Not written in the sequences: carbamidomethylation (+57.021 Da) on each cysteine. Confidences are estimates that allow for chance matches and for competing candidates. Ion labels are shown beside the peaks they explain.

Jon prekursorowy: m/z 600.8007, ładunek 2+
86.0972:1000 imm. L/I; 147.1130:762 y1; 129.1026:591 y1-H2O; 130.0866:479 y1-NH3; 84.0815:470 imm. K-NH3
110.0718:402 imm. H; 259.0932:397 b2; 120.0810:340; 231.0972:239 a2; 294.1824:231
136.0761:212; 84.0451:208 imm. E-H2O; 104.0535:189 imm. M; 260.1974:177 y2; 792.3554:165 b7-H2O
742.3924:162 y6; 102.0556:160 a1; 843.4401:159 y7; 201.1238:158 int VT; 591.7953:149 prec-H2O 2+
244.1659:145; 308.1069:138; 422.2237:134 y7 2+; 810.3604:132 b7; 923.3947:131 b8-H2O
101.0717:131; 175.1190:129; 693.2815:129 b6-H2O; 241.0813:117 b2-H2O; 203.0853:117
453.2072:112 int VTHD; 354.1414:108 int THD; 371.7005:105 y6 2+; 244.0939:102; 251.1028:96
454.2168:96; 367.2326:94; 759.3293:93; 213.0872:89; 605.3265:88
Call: EEVTHDVMIK
ID confidence: near certain, 99%
PTMs: none
Chemical formula: C51H85N13O18S
Theoretical neutral mass: 1199.5856 Da
Mass error: +1.0 ppm
Share of listed intensity explained: 76%
Residues whose order the peaks leave open: H5-V7

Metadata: The protease used was trypsin. Fragmentation technique: HCD.